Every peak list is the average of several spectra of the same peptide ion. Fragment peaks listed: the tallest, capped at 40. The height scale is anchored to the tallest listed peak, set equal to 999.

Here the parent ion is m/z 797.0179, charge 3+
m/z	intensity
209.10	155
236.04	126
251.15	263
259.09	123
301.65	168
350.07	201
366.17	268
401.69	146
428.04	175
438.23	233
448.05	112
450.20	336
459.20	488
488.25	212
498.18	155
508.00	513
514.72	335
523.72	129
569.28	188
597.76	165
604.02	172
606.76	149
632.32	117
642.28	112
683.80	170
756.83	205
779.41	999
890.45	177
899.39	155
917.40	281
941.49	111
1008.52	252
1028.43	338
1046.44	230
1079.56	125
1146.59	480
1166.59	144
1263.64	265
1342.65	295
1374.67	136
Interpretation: RHGHNEADEPS[+79.9663]ATQPLMYQK (99%)
Intensity explained: 60%
Source protein: 2-oxoglutarate dehydrogenase E1 component (sucA, P0AFG3)
Residues: 457-476
Taxon: Escherichia coli
Stretches of unproven order: R1-H4, P10-S11, T13-Q14, P15-L16, Y18-K20
Assignments: y(6) = 779.41, b(8)(2+) = 459.20, b(9)-18 = 1028.43, b(8)-18(2+) = 450.20, b(9)-18(2+) = 514.72, b(8) = 917.40, b(6)(2+) = 366.17, y(8) = 1008.52, y(3) = 438.23, b(9) = 1046.44, b(4) = 488.25, b(14)-98(2+) = 756.83, y(4) = 569.28, y(7)-17 = 890.45, b(5)(2+) = 301.65, b(8)-18 = 899.39, b(11)-98(2+) = 606.76, b(7)(2+) = 401.69, y(12)-98 = 1374.67, b(9)(2+) = 523.72, y(9) = 1079.56, b(12)-98(2+) = 642.28

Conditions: Species: Escherichia coli. Fragmentation by HCD.